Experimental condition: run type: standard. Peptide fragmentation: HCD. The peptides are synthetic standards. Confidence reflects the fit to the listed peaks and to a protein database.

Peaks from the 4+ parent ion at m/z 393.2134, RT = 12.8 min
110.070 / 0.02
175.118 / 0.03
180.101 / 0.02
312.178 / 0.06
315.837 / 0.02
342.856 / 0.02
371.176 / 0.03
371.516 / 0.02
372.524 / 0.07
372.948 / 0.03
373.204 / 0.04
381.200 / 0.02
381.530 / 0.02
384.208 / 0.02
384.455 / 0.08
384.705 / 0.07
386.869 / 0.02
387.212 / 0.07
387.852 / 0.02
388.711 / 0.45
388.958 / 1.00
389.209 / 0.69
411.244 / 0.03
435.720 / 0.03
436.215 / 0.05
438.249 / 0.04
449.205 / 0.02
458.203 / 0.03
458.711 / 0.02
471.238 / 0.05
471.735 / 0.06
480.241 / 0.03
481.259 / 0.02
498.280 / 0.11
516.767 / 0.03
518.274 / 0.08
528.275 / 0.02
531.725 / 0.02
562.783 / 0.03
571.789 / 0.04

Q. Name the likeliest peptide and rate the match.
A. QEHLRSHALSVHR - 99%

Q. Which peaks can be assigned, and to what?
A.
* 110.070 = immonium H
* 175.118 = y1
* 312.178 = y2
* 381.200 = internal RSH
* 388.711 = prec-H2O⁴⁺
* 388.958 = prec-NH3⁴⁺
* 389.209 = prec-NH3⁴⁺ iso1
* 411.244 = y3
* 435.720 = b7-H2O²⁺
* 436.215 = b7-NH3²⁺
* 438.249 = y11³⁺
* 471.238 = b8-H2O²⁺
* 471.735 = b8-NH3²⁺
* 480.241 = b8²⁺
* 481.259 = y12³⁺
* 498.280 = y4
* 528.275 = b9-NH3²⁺
* 571.789 = b10-NH3²⁺

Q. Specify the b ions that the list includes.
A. b8.

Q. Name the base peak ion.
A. The signal at m/z 388.958 is annotated prec-NH3⁴⁺: the whole peptide after loss of ammonia.

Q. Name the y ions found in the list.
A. y1, y2, y3, y4, y11 and y12.